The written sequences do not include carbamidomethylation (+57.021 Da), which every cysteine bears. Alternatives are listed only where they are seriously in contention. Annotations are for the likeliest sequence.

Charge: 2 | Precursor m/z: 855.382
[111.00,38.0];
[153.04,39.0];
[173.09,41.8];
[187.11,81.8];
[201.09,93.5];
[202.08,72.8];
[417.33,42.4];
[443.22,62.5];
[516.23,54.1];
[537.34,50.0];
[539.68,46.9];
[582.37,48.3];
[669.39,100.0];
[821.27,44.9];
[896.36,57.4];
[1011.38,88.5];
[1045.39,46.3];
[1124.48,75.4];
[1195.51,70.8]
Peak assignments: 896.36 (y8+); 1011.38 (y9+ +D); 1124.48 (y10+ +I); 1195.51 (y11+ +A); 201.09 (b2+ +EA); 173.09 (a2+)
Top candidate: EALNSAIDEEMSADSK - 0.90
Modified residues: none; Molecular formula: C68H112N18O31S; Matched intensity: 37%; Backbone bonds with an ion: 5 of 15; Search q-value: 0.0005

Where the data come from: The biological material was derived from Physcomitrium patens. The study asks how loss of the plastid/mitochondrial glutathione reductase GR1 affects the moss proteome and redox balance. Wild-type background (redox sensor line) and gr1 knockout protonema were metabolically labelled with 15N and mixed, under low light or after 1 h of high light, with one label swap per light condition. Sample details: material: protonema; treatment: high light; time: 1 h; mixed genotypes: wild type background (plastid roGFP2 sensor line) and gr1 knockout. Protease: trypsin. MS2 spectra: HCD, acquired on Q Exactive.